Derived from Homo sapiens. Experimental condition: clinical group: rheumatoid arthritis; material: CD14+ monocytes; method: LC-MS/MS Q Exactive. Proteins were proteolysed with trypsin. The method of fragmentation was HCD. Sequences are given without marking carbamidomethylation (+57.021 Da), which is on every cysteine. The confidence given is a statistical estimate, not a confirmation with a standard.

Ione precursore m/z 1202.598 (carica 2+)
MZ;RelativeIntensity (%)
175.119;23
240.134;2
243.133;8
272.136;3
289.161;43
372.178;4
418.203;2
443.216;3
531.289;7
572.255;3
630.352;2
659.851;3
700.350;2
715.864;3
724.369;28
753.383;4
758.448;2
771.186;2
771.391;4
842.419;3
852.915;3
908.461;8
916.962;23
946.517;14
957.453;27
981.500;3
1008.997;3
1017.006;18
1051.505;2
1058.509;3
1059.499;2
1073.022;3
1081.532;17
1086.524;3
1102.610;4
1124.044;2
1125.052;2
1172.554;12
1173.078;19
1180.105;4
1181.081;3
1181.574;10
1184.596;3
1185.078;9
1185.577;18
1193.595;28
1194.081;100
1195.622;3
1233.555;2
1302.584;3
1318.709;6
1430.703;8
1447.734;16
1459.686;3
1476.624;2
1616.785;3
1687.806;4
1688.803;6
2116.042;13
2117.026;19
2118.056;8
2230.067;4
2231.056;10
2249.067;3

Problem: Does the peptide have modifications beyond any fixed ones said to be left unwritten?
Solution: No modifications to list.

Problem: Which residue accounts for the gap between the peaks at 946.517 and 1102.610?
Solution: With a residue mass of 156.101, arginine (R) matches the gap of 156.093.

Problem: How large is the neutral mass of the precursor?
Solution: Computed: 2403.181 Da. Method: (m/z − 1.00728) × 2.

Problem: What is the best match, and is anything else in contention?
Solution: LEEAEKAADESERGMKVIENR
P(correct): 90%

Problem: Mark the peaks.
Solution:
175.12	y1+
243.13	b2+
272.14	y2-NH3+
289.16	y2+
372.18	b3+
418.20	y3+
443.22	b4+
531.29	y4+
572.26	b5+
630.35	y5+
659.85	y11++
700.35	b6+
715.86	y12-NH3++
724.37	y12++
753.38	b7-H2O+
758.45	y6+
771.39	b7+
842.42	b8+
852.92	y15++
908.46	y16-NH3++
916.96	y16++
946.52	y8+
957.45	b9+
981.50	y17++
1017.01	y18++
1058.51	b19++
1073.02	y19-NH3++
1081.53	y19++
1102.61	y9+
1193.60	prec-H2O++
1194.08	prec-NH3++
1302.58	b12+
1318.71	y11+
1430.70	y12-NH3+
1447.73	y12+
1616.79	y14-NH3+
1687.81	y15-NH3+
1688.80	y15-NH3+ isotope
2116.04	b19+
2230.07	b20+
2231.06	b20+ isotope

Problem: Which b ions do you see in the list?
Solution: b2, b3, b4, b5, b6, b7, b8, b9, b12, b19 and b20.

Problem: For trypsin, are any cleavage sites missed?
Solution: 3 found, after K6, R13 and K16.